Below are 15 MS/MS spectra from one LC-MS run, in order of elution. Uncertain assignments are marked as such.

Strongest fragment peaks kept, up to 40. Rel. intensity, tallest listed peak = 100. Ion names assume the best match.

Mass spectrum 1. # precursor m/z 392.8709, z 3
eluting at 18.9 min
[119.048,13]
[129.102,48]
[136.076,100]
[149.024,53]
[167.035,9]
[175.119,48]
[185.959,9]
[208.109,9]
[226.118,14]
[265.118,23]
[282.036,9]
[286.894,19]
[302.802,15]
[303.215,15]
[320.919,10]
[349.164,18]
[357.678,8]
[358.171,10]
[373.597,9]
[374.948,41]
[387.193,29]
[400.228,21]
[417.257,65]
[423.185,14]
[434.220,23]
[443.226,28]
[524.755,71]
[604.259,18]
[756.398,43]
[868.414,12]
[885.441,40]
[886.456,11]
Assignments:
- 175.119: y(1) +R
- 303.215: y(2) +K
- 417.257: y(3) +N
- 756.398: y(6) +D[Dehydrated]EI
- 885.441: y(7) +E
- 443.226: y(7)(2+)
- 524.755: y(8)(2+) +Y
- 400.228: y(3)-NH3
- 868.414: y(7)-NH3
- 434.220: y(7)-H2O(2+)
- 387.193: prec-NH3(3+)
- 136.076: Y immonium
Sequence: KYED[Dehydrated]EINKR
Conf.: 55%
Could also be: KYEDE[Dehydrated]INKR - 30%
The fragments leave the site open.

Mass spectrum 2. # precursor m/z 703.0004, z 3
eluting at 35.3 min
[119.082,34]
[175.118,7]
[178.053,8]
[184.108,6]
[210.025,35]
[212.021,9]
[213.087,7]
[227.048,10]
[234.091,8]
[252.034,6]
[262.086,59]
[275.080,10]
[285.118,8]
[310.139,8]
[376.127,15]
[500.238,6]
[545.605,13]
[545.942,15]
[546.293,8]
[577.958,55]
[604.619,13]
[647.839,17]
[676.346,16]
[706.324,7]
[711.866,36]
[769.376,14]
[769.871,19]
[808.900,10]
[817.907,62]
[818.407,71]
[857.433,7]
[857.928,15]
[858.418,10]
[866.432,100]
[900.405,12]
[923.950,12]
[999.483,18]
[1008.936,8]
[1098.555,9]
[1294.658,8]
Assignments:
- 175.118: y(1) +R
- 546.293: y(6)
- 706.324: y(7) +C[Carbamidomethyl]
- 900.405: y(8) +H[Carbamidomethyl]
- 999.483: y(9) +V
- 500.238: y(9)(2+)
- 1098.555: y(10) +V
- 1294.658: y(12) +PV
- 647.839: y(12)(2+)
- 676.346: y(13)(2+) +G
- 711.866: y(14)(2+) +A
- 769.376: y(15)(2+) +D
- 817.907: y(16)(2+) +P
- 866.432: y(17)(2+) +P
- 577.958: y(17)(3+)
- 262.086: b(2) +TC[Carbamidomethyl]
- 376.127: b(3) +N
- 808.900: y(16)-H2O(2+)
- 857.433: y(17)-H2O(2+)
- 857.928: y(17)-NH3(2+)
- 234.091: a(2)
- 213.087: int. PD
- 275.080: int. C[Carbamidomethyl]N
- 310.139: int. PPD
- 818.407: y(16)(2+) iso1
Sequence: TC[Carbamidomethyl]NPPDAGPVVVH[Carbamidomethyl]C[Carbamidomethyl]SAGVGR
Conf.: 90%
Monoisotopic mass: 2105.9735 Da
Error: +2.8 ppm
Backbone bonds with an ion: 13 of 19

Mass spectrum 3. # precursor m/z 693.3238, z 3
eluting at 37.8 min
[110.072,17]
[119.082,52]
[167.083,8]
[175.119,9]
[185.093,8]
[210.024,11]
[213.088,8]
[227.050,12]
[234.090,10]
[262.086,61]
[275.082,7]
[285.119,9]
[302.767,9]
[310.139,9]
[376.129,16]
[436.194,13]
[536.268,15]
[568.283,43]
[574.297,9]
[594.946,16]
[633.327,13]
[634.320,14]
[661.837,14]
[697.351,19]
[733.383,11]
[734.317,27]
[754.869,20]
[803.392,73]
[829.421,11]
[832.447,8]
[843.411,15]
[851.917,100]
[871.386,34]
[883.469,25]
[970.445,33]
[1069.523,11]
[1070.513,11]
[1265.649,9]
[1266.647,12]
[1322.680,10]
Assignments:
- 175.119: y(1) +R
- 574.297: y(6)
- 734.317: y(7) +C[Carbamidomethyl]
- 871.386: y(8) +H
- 436.194: y(8)(2+)
- 970.445: y(9) +V
- 1069.523: y(10) +V
- 1265.649: y(12) +PV
- 633.327: y(12)(2+)
- 1322.680: y(13) +G
- 661.837: y(13)(2+)
- 697.351: y(14)(2+) +A
- 754.869: y(15)(2+) +D
- 803.392: y(16)(2+) +P
- 851.917: y(17)(2+) +P
- 568.283: y(17)(3+)
- 262.086: b(2) +TC[Carbamidomethyl]
- 376.129: b(3) +N
- 843.411: y(17)-NH3(2+)
- 234.090: a(2)
- 185.093: int. PD-CO
- 213.088: int. PD
- 275.082: int. C[Carbamidomethyl]N
- 310.139: int. PPD
- 110.072: H immonium
- 1266.647: y(12) iso1
Sequence: TC[Carbamidomethyl]NPPDAGPVVVHC[Carbamidomethyl]S[Formyl]AGVGR
Conf.: 85%
Monoisotopic mass: 2076.9469 Da
Error: +1.3 ppm
Backbone bonds with an ion: 13 of 19

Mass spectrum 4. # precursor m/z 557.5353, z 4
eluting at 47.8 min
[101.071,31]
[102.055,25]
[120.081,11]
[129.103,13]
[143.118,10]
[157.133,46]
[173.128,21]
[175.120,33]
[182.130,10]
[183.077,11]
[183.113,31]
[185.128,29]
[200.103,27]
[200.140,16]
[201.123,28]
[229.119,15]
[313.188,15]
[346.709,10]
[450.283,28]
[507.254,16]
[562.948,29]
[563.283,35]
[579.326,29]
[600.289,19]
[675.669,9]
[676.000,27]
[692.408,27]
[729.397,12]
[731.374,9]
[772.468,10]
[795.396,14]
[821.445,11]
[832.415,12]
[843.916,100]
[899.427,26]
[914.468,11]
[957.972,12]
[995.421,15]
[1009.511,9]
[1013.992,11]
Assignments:
- 175.120: y(1) +R
- 450.283: y(3) +FK
- 579.326: y(4) +E
- 692.408: y(5) +L
- 346.709: y(5)(2+)
- 821.445: y(6) +E
- 1009.511: y(8) +GM
- 795.396: y(13)(2+)
- 843.916: y(14)(2+) +P
- 562.948: y(14)(3+)
- 957.972: y(16)(2+) +VE
- 185.128: b(2) +LA
- 313.188: b(3) +Q
- 899.427: y(15)-H2O(2+)
- 157.133: a(2)
- 173.128: int. VT-CO
- 183.113: int. VT-H2O
- 200.103: int. AQ
- 201.123: int. VT
- 229.119: int. VE
- 101.071: Q immonium
- 102.055: E immonium
- 120.081: F immonium
- 563.283: y(14)(3+) iso1
Sequence: LAQVEPGEH[Carbamidomethyl]VTGMELEFKR
Conf.: 55%
Could also be: LAQVEPGE[Carbamidomethyl]HVTGMELEFKR - 15%
The fragments leave the site open.

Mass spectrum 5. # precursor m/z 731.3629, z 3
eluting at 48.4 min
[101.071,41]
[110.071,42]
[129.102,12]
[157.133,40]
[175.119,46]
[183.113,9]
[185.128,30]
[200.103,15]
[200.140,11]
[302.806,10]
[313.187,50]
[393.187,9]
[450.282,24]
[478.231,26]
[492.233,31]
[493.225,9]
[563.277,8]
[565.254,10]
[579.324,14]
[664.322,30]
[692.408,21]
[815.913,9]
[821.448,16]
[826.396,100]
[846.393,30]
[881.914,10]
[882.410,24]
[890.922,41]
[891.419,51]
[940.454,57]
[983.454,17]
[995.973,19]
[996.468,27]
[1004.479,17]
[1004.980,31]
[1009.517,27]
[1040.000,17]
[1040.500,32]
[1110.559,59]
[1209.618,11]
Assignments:
- 175.119: y(1) +R
- 450.282: y(3) +FK
- 579.324: y(4) +E
- 692.408: y(5) +L
- 821.448: y(6) +E
- 1009.517: y(8) +GM
- 1110.559: y(9) +T
- 1209.618: y(10) +V
- 890.922: y(15)(2+)
- 940.454: y(16)(2+) +V
- 1004.479: y(17)(2+) +Q
- 1040.000: y(18)(2+) +A
- 185.128: b(2) +LA
- 313.187: b(3) +Q
- 563.277: b(5) +VE[Cation:Na]
- 846.393: b(8) +PGE
- 983.454: b(9) +H
- 492.233: b(9)(2+)
- 881.914: y(15)-H2O(2+)
- 882.410: y(15)-NH3(2+)
- 995.973: y(17)-NH3(2+)
- 157.133: a(2)
- 200.103: int. AQ
- 101.071: Q immonium
- 110.071: H immonium
- 891.419: y(15)(2+) iso1
- 996.468: y(17)-NH3(2+) iso1
- 1004.980: y(17)(2+) iso1
- 1040.500: y(18)(2+) iso1
Sequence: LAQVEPGEHVTGMELEFKR and a sodium ion in place of a proton (+21.982 Da), position not fixed by the fragments
Conf.: 90%

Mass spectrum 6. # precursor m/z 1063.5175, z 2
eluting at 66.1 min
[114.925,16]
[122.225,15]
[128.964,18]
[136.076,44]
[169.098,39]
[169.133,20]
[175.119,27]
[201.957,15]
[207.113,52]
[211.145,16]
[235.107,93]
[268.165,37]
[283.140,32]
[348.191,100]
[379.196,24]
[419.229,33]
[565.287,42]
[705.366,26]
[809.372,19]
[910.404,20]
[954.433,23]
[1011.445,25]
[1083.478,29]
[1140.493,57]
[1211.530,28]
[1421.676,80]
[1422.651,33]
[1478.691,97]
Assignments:
- 175.119: y(1) +R
- 910.404: y(6)
- 1011.445: y(7) +T
- 1140.493: y(8) +E
- 1211.530: y(9) +A
- 1421.676: y(11) +PL
- 1478.691: y(12) +G
- 235.107: b(2) +AY
- 348.191: b(3) +I
- 419.229: b(4) +A
- 207.113: a(2)
- 211.145: int. PL
- 268.165: int. GPL
- 283.140: int. QGP
- 136.076: Y immonium
Sequence: AYIATQGPLAETTE[Carbamidomethyl]DFWR
Conf.: 20%
Could also be: AYIATQGPLAETTED[Carbamidomethyl]FWR - 20%
The fragments leave the site open.

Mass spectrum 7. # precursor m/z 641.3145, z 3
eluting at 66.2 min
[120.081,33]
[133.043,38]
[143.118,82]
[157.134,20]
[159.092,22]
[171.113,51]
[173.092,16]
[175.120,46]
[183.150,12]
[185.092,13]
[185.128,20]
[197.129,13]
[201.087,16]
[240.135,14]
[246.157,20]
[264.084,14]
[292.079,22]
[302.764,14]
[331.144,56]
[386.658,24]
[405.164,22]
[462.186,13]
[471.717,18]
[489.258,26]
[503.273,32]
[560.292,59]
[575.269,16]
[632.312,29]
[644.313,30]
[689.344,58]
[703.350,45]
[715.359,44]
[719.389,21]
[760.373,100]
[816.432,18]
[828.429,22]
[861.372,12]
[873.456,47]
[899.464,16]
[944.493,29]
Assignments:
- 175.120: y(1) +R
- 246.157: y(2) +A
- 503.273: y(4) +AW
- 689.344: y(5) +E[Carbamidomethyl]
- 760.373: y(6) +A
- 873.456: y(7) +I
- 944.493: y(8) +A
- 171.113: b(2) +AV
- 331.144: b(3) +C[Carbamidomethyl]
- 462.186: b(4) +M
- 575.269: b(5) +L
- 143.118: a(2)
- 157.134: int. AI-CO
- 173.092: int. TA
- 185.128: int. AI
- 264.084: int. C[Carbamidomethyl]M-CO
- 292.079: int. C[Carbamidomethyl]M
- 405.164: int. C[Carbamidomethyl]ML
- 133.043: C(cam) immonium
- 159.092: W immonium
Sequence: AVC[Carbamidomethyl]MLSNTTAIAE[Carbamidomethyl]AWAR
Conf.: 35%

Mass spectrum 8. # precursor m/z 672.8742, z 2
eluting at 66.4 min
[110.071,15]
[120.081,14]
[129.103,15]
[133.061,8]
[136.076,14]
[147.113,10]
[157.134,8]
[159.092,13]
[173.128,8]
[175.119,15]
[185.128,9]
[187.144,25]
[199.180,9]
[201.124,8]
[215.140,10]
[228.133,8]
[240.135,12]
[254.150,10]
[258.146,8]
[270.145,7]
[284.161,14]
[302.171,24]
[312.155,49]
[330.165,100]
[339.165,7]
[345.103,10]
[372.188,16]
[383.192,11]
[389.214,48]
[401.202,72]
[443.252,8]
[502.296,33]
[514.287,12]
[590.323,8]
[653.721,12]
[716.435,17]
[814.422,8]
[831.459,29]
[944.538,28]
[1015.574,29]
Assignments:
- 147.113: y(1) +K
- 389.214: y(3) +NQ
- 502.296: y(4) +I
- 716.435: y(6) +TI
- 831.459: y(7) +D
- 944.538: y(8) +I
- 1015.574: y(9) +A
- 330.165: b(3) +[Formyl]-TSI
- 401.202: b(4) +A
- 514.287: b(5) +I
- 129.103: y(1)-H2O
- 258.146: y(2)-NH3
- 372.188: y(3)-NH3
- 814.422: y(7)-NH3
- 312.155: b(3)-H2O
- 383.192: b(4)-H2O
- 302.171: a(3)
- 157.134: int. IA-CO
- 173.128: int. SI-CO
- 185.128: int. IA
- 187.144: int. TI-CO
- 201.124: int. SI
- 215.140: int. TI
- 228.133: int. IN
- 443.252: int. IDTI
Sequence: [Formyl]-TSIAIDTIINQK
Conf.: 85%
Monoisotopic mass: 1343.7296 Da
Error: +3.1 ppm
Backbone bonds with an ion: 7 of 11

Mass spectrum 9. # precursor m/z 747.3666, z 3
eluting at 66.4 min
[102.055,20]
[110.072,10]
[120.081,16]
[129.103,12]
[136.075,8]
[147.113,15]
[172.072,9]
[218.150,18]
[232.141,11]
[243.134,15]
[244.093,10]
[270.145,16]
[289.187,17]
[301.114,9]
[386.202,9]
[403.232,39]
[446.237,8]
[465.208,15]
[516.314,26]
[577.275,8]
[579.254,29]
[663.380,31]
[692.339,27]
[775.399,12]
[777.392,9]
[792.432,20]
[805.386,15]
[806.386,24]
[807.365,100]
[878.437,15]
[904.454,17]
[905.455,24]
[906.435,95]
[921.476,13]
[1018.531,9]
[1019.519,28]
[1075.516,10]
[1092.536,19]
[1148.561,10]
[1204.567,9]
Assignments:
- 147.113: y(1) +K
- 218.150: y(2) +A
- 465.208: b(4)
- 579.254: b(5) +N
- 692.339: b(6) +I
- 806.386: b(7) +N
- 905.455: b(8) +V
- 1018.531: b(9) +L
- 129.103: y(1)-H2O
- 775.399: y(7)-H2O
- 904.454: y(8)-H2O
- 1075.516: y(10)-H2O
- 1204.567: y(11)-H2O
- 301.114: int. EGN
- 102.055: E immonium
- 110.072: H immonium
- 120.081: F immonium
Sequence: [Formyl]-LGEHNINVLEGNEQFVNSAK
Conf.: 35%

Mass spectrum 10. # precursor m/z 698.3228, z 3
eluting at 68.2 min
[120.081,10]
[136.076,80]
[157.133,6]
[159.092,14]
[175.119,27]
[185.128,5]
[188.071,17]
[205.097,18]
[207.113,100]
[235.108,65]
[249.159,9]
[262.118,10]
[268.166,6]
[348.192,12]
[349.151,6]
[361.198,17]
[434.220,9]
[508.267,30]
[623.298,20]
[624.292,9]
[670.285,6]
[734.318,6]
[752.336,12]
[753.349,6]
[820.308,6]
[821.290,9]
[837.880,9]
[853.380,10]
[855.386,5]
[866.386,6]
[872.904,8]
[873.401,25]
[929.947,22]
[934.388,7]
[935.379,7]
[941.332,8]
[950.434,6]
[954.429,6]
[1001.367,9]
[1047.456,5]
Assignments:
- 175.119: y(1) +R
- 361.198: y(2) +W
- 508.267: y(3) +F
- 623.298: y(4) +D
- 752.336: y(5) +E
- 853.380: y(6) +T
- 954.429: y(7) +T
- 837.880: y(14)(2+)
- 873.401: y(15)(2+) +A
- 235.108: b(2) +AY
- 348.192: b(3) +I
- 734.318: y(5)-H2O
- 207.113: a(2)
- 157.133: int. IA-CO
- 185.128: int. IA
- 268.166: int. GPL
- 120.081: F immonium
- 136.076: Y immonium
- 159.092: W immonium
Sequence: AYIATQGPLAETTEDFWR with an aluminium ion in place of three protons (+23.958 Da); the site is not settled
Conf.: 90%

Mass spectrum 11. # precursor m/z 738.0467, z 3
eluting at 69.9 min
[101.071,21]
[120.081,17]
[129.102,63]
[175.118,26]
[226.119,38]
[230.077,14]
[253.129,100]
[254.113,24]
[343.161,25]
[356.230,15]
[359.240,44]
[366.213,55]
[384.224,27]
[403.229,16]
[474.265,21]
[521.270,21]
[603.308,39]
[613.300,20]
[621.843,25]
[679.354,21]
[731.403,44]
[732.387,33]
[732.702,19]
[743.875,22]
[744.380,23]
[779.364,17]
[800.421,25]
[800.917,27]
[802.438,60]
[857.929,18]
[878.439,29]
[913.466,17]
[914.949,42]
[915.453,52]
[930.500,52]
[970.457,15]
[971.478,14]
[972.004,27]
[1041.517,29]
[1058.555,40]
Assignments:
- 175.118: y(1) +R
- 359.240: y(3) +LA
- 474.265: y(4) +D
- 603.308: y(5) +E
- 731.403: y(6) +K
- 802.438: y(7) +A
- 930.500: y(8) +Q
- 1058.555: y(9) +Q
- 621.843: y(11)(2+) +AL
- 679.354: y(12)(2+) +D
- 743.875: y(13)(2+) +E
- 800.421: y(14)(2+) +L
- 857.929: y(15)(2+) +D
- 914.949: y(16)(2+) +N
- 384.224: b(3) +[Formyl]-NKL
- 613.300: b(5) +ND
- 970.457: b(8) +LED
- 913.466: y(8)-NH3
- 1041.517: y(9)-NH3
- 521.270: y(9)-NH3(2+)
- 253.129: b(2)-H2O
- 254.113: b(2)-NH3
- 366.213: b(3)-H2O
- 356.230: a(3)
- 230.077: int. ND
- 343.161: int. LND
- 101.071: Q immonium
- 744.380: y(13)(2+) iso1
- 800.917: y(14)(2+) iso1
- 915.453: y(16)(2+) iso1
Sequence: [Formyl]-NKLNDLEDALQQAKEDLAR
Conf.: 90%
Monoisotopic mass: 2211.1131 Da
Error: +2.3 ppm
Backbone bonds with an ion: 14 of 18

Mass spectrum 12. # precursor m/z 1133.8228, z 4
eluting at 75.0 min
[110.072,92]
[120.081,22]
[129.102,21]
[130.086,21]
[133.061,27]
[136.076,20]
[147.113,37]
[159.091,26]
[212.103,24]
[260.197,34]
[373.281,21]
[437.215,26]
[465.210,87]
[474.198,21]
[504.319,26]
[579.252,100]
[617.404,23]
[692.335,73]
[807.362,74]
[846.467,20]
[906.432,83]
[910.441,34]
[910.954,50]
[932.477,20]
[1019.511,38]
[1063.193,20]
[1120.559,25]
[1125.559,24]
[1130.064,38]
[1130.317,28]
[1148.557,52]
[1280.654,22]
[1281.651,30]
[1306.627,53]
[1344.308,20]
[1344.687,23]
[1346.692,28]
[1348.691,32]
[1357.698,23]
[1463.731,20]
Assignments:
- 147.113: y(1) +K
- 260.197: y(2) +I
- 373.281: y(3) +L
- 504.319: y(4) +M
- 617.404: y(5) +I
- 846.467: y(7) +ND
- 1346.692: y(12)
- 437.215: b(4)
- 1120.559: b(10)
- 1125.559: b(20)(2+)
- 1357.698: b(24)(2+)
- 129.102: y(1)-H2O
- 130.086: y(1)-NH3
- 1280.654: b(23)-NH3(2+)
- 1348.691: b(24)-H2O(2+)
- 474.198: int. NDIM
- 110.072: H immonium
- 120.081: F immonium
Sequence: LGEHNIDVLEGNEQFINAAK[Carbamidomethyl]IITHPNFNGNTLDNDIMLIK
Conf.: 25%
Could also be: LGEHNIDVLEGNE[Carbamidomethyl]QFINAAKIITHPNFNGNTLDNDIMLIK - 5%; LGEHNIDVLEGNEQFINAAKIITH[Carbamidomethyl]PNFNGNTLDNDIMLIK - 5%
The fragments leave the site open.

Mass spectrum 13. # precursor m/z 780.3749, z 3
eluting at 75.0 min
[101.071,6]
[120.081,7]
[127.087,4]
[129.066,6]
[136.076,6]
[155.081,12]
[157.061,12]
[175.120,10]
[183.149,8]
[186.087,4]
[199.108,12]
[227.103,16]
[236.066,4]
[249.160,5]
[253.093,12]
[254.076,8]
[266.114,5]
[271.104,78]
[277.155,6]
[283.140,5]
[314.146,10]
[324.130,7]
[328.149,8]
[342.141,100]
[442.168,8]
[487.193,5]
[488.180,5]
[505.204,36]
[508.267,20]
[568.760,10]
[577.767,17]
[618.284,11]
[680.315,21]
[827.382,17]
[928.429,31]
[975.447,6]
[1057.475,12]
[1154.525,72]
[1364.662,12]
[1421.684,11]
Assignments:
- 175.120: y(1) +R
- 508.267: y(3) +FW
- 680.315: y(5) +GD
- 827.382: y(6) +F
- 928.429: y(7) +T
- 1057.475: y(8) +E
- 1154.525: y(9) +P
- 577.767: y(9)(2+)
- 1364.662: y(11) +PL
- 1421.684: y(12) +G
- 157.061: b(1) +[Formyl]-Q
- 271.104: b(2) +N
- 342.141: b(3) +A
- 505.204: b(4) +Y
- 618.284: b(5) +I
- 975.447: b(9)
- 568.760: y(9)-H2O(2+)
- 253.093: b(2)-H2O
- 254.076: b(2)-NH3
- 324.130: b(3)-H2O
- 487.193: b(4)-H2O
- 488.180: b(4)-NH3
- 129.066: a(1)
- 314.146: a(3)
- 127.087: int. GP-CO
- 155.081: int. GP
- 186.087: int. NA
- 199.108: int. PE-CO
- 227.103: int. PE
- 249.160: int. YI-CO
- 277.155: int. YI
- 283.140: int. QGP
- 328.149: int. PET
- 101.071: Q immonium
- 120.081: F immonium
- 136.076: Y immonium
Sequence: [Formyl]-QNAYIATQGPLPETFGDFWR
Conf.: 90%
Monoisotopic mass: 2338.1018 Da
Error: +0.4 ppm
Backbone bonds with an ion: 14 of 19

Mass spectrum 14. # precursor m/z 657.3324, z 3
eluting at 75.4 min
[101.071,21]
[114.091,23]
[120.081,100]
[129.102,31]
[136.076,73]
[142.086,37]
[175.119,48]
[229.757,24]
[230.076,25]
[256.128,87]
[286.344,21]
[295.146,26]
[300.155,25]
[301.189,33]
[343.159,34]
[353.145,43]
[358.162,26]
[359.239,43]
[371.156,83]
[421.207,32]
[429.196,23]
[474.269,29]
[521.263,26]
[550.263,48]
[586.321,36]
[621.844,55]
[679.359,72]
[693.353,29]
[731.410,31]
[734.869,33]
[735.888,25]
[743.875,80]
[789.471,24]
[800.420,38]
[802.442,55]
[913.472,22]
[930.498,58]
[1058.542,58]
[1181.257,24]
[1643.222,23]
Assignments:
- 175.119: y(1) +R
- 359.239: y(3) +LA
- 474.269: y(4) +D
- 731.410: y(6) +KE
- 802.442: y(7) +A
- 930.498: y(8) +Q
- 1058.542: y(9) +Q
- 586.321: y(10)(2+) +L
- 621.844: y(11)(2+) +A
- 679.359: y(12)(2+) +D
- 743.875: y(13)(2+) +E
- 800.420: y(14)(2+) +L
- 142.086: b(1) +[Formyl]-L
- 256.128: b(2) +N
- 371.156: b(3) +D
- 913.472: y(8)-NH3
- 521.263: y(9)-NH3(2+)
- 734.869: y(13)-H2O(2+)
- 353.145: b(3)-H2O
- 114.091: a(1)
- 343.159: a(3)
- 230.076: int. ND
- 300.155: int. DAL
- 358.162: int. DLE
- 429.196: int. LEDA
- 101.071: Q immonium
Sequence: [Formyl]-LNDLEDALQQAKEDLAR
Conf.: 80%

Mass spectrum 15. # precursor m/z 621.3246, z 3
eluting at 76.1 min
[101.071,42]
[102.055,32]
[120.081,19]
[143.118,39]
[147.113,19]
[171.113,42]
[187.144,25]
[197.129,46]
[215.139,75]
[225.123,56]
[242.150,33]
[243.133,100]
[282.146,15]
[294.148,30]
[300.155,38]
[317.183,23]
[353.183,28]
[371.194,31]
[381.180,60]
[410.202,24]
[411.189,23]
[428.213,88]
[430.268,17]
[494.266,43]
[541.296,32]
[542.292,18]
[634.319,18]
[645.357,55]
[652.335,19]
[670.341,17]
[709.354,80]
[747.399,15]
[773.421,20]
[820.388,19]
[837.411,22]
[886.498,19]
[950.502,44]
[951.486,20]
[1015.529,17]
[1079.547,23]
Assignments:
- 147.113: y(1) +K
- 294.148: y(2) +M[Oxidation]
- 381.180: y(3) +S
- 494.266: y(4) +L
- 709.354: y(6) +SQ
- 837.411: y(7) +Q
- 950.502: y(8) +L
- 1079.547: y(9) +E
- 243.133: b(2) +[Formyl]-TL
- 371.194: b(3) +Q
- 428.213: b(4) +G
- 541.296: b(5) +L
- 670.341: b(6) +E
- 317.183: y(3)-CH4SO
- 430.268: y(4)-CH4SO
- 645.357: y(6)-CH4SO
- 820.388: y(7)-NH3
- 886.498: y(8)-CH4SO
- 225.123: b(2)-H2O
- 353.183: b(3)-H2O
- 410.202: b(4)-H2O
- 411.189: b(4)-NH3
- 652.335: b(6)-H2O
- 102.055: a(1)
- 215.139: a(2)
- 143.118: int. GL-CO
- 171.113: int. GL
- 242.150: int. LQ
- 282.146: int. GLE-H2O
- 300.155: int. GLE
- 101.071: Q immonium
Sequence: [Formyl]-TLQGLEIELQSQLSM[Oxidation]K
Conf.: 45%
Could also be: [Formyl]-TIQGLEIELQSQLSM[Oxidation]K - 45%
Mass alone cannot separate the I and L versions.

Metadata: The study covers Mus musculus and Rattus norvegicus. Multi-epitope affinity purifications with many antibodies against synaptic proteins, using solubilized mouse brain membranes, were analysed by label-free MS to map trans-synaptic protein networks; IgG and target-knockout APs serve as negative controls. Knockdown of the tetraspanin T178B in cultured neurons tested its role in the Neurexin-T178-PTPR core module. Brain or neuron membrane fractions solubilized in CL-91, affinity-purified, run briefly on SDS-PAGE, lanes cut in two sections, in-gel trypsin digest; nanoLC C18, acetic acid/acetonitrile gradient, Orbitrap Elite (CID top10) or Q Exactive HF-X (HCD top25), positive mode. Sample details: genotype: T178B knockdown (shRNA); treatment: affinity purification with anti-PTPRS; method: Q Exactive HF-X, HCD top25. Protease used: trypsin.